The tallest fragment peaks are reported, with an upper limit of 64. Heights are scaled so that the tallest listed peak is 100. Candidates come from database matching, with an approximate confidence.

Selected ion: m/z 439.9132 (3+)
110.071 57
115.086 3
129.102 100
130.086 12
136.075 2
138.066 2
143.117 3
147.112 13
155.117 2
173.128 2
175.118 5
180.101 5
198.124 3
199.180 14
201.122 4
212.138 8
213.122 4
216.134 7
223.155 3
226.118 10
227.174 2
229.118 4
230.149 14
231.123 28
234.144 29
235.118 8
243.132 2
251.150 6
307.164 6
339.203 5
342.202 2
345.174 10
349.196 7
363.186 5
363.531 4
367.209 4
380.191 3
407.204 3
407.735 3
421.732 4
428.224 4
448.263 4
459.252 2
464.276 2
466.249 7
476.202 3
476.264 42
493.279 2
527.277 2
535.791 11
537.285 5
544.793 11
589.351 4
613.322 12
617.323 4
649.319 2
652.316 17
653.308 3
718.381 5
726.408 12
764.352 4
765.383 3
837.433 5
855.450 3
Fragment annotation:
147.112: y1 +K
234.144: y2 +S
363.186: y3 +E
476.264: y4 +I
613.322: y5 +H
307.164: y5²⁺
726.408: y6 +L
544.793: y9²⁺ +HPQ
363.531: y9³⁺
230.149: b2 +TK
367.209: b3 +H
421.732: b7²⁺
129.102: y1-H2O
130.086: y1-NH3
216.134: y2-H2O
345.174: y3-H2O
459.252: y4-NH3
837.433: y7-NH3
535.791: y9-H2O²⁺
212.138: b2-H2O
213.122: b2-NH3
349.196: b3-H2O
198.124: PQ-CO internal
223.155: LH-CO internal
226.118: PQ internal
235.118: HP internal
243.132: IE internal
251.150: LH internal
339.203: PQL internal
380.191: HIE internal
718.381: PQLHIE internal
110.071: immonium H
First choice: TKHPQLHIESK
Probability: 0.99
Mass error: -1.8 ppm; Matched intensity: 74%; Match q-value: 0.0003; Observed mass: 1316.718 Da; Order not shown by the fragments: T1-K2, P4-Q5

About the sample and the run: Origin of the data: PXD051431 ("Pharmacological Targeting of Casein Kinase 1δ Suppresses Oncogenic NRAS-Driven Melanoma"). This one is from Homo sapiens. The digesting enzyme was trypsin. Which instrument and fragmentation? Q Exactive and HCD.